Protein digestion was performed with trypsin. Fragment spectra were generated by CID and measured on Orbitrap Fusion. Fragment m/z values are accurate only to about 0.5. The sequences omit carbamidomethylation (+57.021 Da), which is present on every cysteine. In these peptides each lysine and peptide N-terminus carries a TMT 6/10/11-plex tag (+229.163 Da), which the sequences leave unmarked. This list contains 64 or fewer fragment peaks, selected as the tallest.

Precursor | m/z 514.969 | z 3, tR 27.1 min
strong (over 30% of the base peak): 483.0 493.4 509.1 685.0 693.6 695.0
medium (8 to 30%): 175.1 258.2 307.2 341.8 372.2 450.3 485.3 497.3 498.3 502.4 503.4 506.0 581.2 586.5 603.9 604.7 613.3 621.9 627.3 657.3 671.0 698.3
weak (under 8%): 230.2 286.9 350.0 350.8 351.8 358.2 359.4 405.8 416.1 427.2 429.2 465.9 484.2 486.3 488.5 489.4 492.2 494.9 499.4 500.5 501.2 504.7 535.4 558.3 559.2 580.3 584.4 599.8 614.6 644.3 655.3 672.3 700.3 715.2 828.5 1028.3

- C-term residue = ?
  R, arginine.

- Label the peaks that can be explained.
  y1 175.1 | y4^2 258.2 | y5 644.3 | y6^2 358.2 | y8^2 465.9 | y10^2 586.5 | y11^2 621.9 | b2 372.2 | b3 485.3 | b4 613.3 | b4^2 307.2 | b5 700.3 | b6 828.5 | b7^2 450.3 | b11^2 685.0 | y4-18 497.3 | y4-17 498.3 | y5-17 627.3 | y6-17 698.3 | b8-18^2 506.0 | prec-18^3 509.1 | b3 13C 486.3

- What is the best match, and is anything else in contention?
  AALQSQAEALRR (99%)